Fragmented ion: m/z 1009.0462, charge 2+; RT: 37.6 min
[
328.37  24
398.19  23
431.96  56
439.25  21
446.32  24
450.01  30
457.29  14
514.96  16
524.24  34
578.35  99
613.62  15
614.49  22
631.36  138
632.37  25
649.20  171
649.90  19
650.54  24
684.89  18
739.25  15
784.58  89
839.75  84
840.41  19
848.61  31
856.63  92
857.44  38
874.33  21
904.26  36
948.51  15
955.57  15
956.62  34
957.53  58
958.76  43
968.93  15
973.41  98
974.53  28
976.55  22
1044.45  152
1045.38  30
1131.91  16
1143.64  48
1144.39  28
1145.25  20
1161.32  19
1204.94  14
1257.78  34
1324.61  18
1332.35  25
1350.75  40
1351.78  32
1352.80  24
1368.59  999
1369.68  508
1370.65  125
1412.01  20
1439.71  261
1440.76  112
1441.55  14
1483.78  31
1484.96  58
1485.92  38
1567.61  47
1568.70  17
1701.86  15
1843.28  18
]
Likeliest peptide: (+57.02)-YTQKAPQVSTPTLVEAAR
Match confidence: fair, 70%
Lower-ranked matches: anything else [speculative, 30%]
Neutral mass: 2016.078 Da
Labelled peaks:
b3-H2O+	431.96
y4+	446.32
b3+	450.01
b4+	578.35
b5-H2O+	631.36
b5+	649.20
y15++	784.58
y16++	848.61
y8+	856.63
b7+	874.33
b8-NH3+	956.62
y9+	957.53
b8+	973.41
b8+ isotope	974.53
y10+	1044.45
y10+ isotope	1045.38
y13-H2O+	1350.75
y13+	1368.59
y13+ isotope	1369.68
y14+	1439.71
y14+ isotope	1440.76
y15+	1567.61
y15+ isotope	1568.70

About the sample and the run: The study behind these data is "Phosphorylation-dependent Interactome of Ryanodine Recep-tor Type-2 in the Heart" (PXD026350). The material is from Mus musculus. Protein cleavage by trypsin. Note that the data were acquired on LTQ Orbitrap Discovery with CID fragmentation. Fragments were measured at unit resolution, so match them within 0.5 m/z.